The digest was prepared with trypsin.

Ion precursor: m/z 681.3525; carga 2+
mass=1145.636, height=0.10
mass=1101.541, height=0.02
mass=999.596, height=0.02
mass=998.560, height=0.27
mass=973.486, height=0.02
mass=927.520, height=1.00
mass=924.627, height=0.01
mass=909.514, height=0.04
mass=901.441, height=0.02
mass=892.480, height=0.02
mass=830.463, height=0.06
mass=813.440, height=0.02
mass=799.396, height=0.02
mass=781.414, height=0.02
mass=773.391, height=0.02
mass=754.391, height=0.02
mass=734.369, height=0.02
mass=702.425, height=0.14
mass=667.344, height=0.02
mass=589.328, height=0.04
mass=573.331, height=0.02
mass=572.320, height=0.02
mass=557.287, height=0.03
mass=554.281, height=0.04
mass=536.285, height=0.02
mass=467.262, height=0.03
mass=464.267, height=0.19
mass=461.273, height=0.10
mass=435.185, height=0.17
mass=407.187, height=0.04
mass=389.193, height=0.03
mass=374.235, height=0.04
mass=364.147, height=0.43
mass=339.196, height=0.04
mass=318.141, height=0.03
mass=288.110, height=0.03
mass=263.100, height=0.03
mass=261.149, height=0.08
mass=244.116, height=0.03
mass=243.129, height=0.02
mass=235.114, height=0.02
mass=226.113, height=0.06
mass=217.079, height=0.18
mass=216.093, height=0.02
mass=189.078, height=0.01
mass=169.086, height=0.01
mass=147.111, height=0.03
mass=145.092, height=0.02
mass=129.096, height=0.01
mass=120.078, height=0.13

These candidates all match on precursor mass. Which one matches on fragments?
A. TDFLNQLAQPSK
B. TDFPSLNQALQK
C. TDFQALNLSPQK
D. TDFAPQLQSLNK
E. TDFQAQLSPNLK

The answer is D, TDFAPQLQSLNK.

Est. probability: 99%
Ion assignments: 147.111 -> y1+, 374.235 -> y3+, 461.273 -> y4+, 589.328 -> y5+, 702.425 -> y6+, 830.463 -> y7+, 927.520 -> y8+, 464.267 -> y8++, 998.560 -> y9+, 1145.636 -> y10+, 573.331 -> y10++, 217.079 -> b2+, 364.147 -> b3+, 435.185 -> b4+, 773.391 -> b7+, 901.441 -> b8+, 1101.541 -> b10+, 813.440 -> y7-NH3+, 909.514 -> y8-H2O+, 263.100 -> internal-DF, 467.262 -> internal-PQLQ, 120.078 -> immonium F